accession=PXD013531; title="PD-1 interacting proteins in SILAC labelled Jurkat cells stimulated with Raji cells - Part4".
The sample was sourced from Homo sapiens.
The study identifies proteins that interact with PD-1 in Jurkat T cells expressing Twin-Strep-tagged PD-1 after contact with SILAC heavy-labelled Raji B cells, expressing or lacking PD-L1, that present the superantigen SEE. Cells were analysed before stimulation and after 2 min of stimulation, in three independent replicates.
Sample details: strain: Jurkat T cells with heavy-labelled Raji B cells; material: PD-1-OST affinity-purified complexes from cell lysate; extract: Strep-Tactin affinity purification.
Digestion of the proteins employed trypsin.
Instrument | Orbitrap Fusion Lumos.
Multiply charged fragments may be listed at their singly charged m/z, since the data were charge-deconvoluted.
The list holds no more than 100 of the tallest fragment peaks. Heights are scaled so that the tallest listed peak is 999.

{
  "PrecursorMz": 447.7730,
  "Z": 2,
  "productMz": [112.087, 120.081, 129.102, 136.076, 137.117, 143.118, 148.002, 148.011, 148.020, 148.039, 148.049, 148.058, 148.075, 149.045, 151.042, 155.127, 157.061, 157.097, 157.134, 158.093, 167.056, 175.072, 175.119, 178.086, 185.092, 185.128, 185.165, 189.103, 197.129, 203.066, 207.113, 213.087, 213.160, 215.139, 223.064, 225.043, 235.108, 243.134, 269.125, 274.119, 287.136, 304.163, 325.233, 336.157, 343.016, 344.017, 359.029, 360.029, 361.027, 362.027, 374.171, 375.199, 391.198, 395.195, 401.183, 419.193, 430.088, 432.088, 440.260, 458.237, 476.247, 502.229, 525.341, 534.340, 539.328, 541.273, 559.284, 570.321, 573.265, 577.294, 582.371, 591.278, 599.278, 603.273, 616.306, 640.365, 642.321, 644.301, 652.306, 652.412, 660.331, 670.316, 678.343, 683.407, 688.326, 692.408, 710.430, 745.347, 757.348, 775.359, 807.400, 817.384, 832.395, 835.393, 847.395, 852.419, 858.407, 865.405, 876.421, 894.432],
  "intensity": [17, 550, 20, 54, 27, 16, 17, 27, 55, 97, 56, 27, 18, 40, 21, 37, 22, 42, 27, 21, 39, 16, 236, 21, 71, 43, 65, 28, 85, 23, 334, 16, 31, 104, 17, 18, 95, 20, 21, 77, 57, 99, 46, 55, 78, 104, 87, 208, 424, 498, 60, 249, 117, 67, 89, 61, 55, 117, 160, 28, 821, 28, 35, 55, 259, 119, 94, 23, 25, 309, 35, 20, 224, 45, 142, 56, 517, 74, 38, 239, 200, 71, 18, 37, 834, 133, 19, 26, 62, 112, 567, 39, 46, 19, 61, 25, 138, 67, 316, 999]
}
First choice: EIIVDAVK(+8.01) 55%
Marked peaks: 155.127: y1+, 325.233: y3+, 440.260: y4+, 539.328: y5+, 652.412: y6+, 243.134: b2+, 137.117: y1-H2O+, 215.139: a2+